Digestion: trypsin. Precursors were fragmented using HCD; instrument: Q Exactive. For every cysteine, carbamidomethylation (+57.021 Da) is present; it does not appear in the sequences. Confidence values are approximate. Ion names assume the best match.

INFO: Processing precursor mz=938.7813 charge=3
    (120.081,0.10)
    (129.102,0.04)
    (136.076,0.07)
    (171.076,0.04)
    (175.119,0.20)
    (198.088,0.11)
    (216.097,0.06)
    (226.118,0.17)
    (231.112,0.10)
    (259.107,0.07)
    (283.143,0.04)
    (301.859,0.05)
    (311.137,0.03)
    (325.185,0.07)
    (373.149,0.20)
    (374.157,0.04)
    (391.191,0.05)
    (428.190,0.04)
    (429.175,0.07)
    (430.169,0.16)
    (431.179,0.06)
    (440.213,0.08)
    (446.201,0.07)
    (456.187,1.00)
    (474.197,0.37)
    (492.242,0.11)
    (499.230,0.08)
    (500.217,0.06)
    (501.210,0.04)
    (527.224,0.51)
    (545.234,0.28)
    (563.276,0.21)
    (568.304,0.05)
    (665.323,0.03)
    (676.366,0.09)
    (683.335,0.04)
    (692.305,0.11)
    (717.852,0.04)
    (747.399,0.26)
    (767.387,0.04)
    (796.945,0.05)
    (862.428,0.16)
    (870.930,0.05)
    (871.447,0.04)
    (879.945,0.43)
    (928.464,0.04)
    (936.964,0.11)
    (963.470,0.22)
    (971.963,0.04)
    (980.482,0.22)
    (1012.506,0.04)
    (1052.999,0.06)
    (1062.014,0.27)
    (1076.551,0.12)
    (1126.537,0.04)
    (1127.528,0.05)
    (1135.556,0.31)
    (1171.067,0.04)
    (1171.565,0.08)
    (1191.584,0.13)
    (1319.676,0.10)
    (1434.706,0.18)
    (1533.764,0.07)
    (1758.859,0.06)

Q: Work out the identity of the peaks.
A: 175.119: y1 +R; 391.191: y3 +TD; 492.242: y4 +T; 563.276: y5 +A; 676.366: y6 +L; 747.399: y7 +A; 862.428: y8 +D; 963.470: y9 +T; 1076.551: y10 +L; 1191.584: y11 +D; 1319.676: y12 +K; 1434.706: y13 +D; 717.852: y13^2+; 1533.764: y14 +V; 767.387: y14^2+; 1758.859: y16 +PQ; 879.945: y16^2+; 936.964: y17^2+ +N; 980.482: y18^2+ +S; 1062.014: y19^2+ +Y; 1135.556: y20^2+ +F; 1171.067: y21^2+ +A; 259.107: b2 +[Gln->pyro-Glu]-QF; 373.149: b3 +N; 474.197: b4 +T; 545.234: b5 +A; 692.305: b6 +F; 1126.537: b20^2+; 870.930: y16-H2O^2+; 928.464: y17-NH3^2+; 971.963: y18-NH3^2+; 1052.999: y19-H2O^2+; 456.187: b4-H2O; 527.224: b5-H2O; 231.112: a2; 446.201: a4; 198.088: int NT-H2O; 216.097: int NT; 226.118: int PQ; 283.143: int FY-CO; 311.137: int FY; 325.185: int PQV; 440.213: int PQVD; 568.304: int PQVDK; 683.335: int PQVDKD; 120.081: imm F; 136.076: imm Y; 1171.565: y21^2+ M+1

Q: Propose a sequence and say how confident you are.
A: [Gln->pyro-Glu]-QFNTAFYSNPQVDKDLTDALATTDR
Match probability: 99%

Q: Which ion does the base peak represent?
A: What appears at m/z 456.187 is b4-H2O, namely the first 4 residues (QFNT), charge 1+ after loss of water.

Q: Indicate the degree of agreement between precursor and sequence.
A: +2.7 ppm, based on a calculated m/z of 938.7787.

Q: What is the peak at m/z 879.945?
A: At m/z 879.945 the ion is y16^2+, which denotes the last 16 residues (PQVDKDLTDALATTDR), charge 2+.